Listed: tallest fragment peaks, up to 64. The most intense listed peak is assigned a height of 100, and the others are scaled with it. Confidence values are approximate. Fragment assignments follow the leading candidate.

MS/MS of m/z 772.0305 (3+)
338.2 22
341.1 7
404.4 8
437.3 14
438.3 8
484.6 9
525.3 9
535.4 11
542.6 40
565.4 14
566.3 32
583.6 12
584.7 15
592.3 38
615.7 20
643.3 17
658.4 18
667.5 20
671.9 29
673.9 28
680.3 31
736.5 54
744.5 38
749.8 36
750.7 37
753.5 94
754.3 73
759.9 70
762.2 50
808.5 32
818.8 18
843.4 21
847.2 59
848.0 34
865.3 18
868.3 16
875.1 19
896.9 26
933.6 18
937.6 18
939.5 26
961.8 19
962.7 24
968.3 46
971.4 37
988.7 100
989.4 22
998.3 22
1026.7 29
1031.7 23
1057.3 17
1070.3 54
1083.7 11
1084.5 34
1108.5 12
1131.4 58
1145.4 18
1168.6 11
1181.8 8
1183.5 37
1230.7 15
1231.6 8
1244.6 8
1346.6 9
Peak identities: y2 (338.2) | y3 (437.3) | y4 (565.4) | y5 (680.3) | y5(2+) (341.1) | y6 (808.5) | y7 (968.3) | y8 (1131.4) | y8(2+) (566.3) | y9 (1230.7) | y9(2+) (615.7) | y11(2+) (736.5) | b6 (843.4) | b7 (971.4) | b8 (1084.5) | b8(2+) (542.6) | b9 (1183.5) | b9(2+) (592.3) | b10 (1346.6) | b10(2+) (673.9) | b14(2+) (939.5) | b16(2+) (1070.3) | y9 M+1 (1231.6)
Best match: LH[+57.0215]FQMEQIVYC[+57.0215]QDQVYR
Match probability: 0.40
Competing matches: LHFQM[+57.0215]EQIVYC[+57.0215]QDQVYR (0.10); [+57.0215]-LHFQMEQIVYC[+57.0215]QDQVYR (0.10); LHFQME[+57.0215]QIVYC[+57.0215]QDQVYR (0.10)
These differ only in where the modification sits.
Precursor neutral mass: 2313.070 Da

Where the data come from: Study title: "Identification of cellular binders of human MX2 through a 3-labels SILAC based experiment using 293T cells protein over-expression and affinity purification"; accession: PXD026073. Origin (species): Homo sapiens. The study searches for cellular proteins that bind the interferon-induced antiviral protein MX2 in human 293T cells. Tagged MX2, MX1, the MX2 R11-13A mutant, GFP or GFP fused to the MX2 amino-terminal domain, or empty vector were over-expressed in cells labelled by 3-plex SILAC, affinity purified, pooled and compared by binding protein ratios. Experimental condition: strain: 293T; material: cell lysate; extract: streptavidin affinity purification. Enzyme: trypsin. MS/MS acquired on LTQ Orbitrap Velos. Fragments were measured at unit resolution, so match them within 0.5 m/z.